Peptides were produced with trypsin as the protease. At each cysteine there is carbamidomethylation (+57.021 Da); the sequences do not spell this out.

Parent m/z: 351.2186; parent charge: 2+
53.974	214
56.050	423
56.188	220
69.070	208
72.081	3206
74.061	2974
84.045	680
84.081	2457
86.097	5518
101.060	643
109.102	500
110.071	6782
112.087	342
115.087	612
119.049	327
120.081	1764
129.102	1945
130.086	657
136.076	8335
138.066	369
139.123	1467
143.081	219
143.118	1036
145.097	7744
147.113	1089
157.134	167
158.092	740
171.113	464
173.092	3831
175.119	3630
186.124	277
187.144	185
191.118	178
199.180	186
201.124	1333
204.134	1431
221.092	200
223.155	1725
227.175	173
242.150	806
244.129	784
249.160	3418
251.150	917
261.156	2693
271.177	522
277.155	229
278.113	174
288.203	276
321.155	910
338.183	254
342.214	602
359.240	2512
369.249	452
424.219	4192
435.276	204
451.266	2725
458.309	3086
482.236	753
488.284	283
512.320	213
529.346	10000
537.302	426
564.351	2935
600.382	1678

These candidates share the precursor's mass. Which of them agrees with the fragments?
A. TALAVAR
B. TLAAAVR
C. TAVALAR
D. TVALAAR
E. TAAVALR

TAAVALR (E). Matched b and y ions: 4 for A, 2 for B, 5 for C, 3 for D and 8 for E.

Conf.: 0.99
Ion assignments: 72.08 = immonium V | 74.06 = a1 | 86.10 = immonium L/I | 112.09 = immonium R-NH3 | 115.09 = int AA-CO | 143.08 = int AA | 143.12 = int AV-CO | 145.10 = a2 | 158.09 = y1-NH3 | 171.11 = int AV | 173.09 = b2 | 175.12 = y1 | 242.15 = int AAV | 244.13 = b3 | 271.18 = y2-NH3 | 288.20 = y2 | 342.21 = prec-H2O^2 | 359.24 = y3 | 458.31 = y4 | 512.32 = y5-NH3 | 529.35 = y5 | 600.38 = y6